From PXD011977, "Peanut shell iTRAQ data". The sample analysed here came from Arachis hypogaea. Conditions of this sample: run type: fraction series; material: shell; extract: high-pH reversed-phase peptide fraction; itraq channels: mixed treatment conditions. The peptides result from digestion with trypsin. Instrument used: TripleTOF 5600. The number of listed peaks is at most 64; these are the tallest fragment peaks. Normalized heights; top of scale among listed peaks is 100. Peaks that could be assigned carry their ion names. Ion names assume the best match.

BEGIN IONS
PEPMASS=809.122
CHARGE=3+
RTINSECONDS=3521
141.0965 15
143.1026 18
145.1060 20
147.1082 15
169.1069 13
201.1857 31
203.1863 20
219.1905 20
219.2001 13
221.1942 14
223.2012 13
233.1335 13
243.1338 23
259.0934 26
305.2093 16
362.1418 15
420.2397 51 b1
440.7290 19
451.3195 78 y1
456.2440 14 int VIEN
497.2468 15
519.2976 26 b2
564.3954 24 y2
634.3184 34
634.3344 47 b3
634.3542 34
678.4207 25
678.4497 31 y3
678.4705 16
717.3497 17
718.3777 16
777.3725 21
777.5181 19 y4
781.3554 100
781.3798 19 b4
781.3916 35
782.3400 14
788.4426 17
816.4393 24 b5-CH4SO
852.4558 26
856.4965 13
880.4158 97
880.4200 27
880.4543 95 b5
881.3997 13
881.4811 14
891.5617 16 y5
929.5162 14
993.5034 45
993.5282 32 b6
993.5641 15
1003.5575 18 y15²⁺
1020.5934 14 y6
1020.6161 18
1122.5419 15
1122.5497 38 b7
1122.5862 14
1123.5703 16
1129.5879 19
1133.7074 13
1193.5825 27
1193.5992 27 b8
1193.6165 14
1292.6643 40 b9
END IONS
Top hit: [iTRAQ8plex]-DVDM[Oxidation]VIEAVIENVNLK[iTRAQ8plex], 99%
Calculated monoisotopic mass: 2424.3395 Da | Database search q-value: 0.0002 | Measured neutral mass: 2424.344 Da | Residues whose order the peaks leave open: none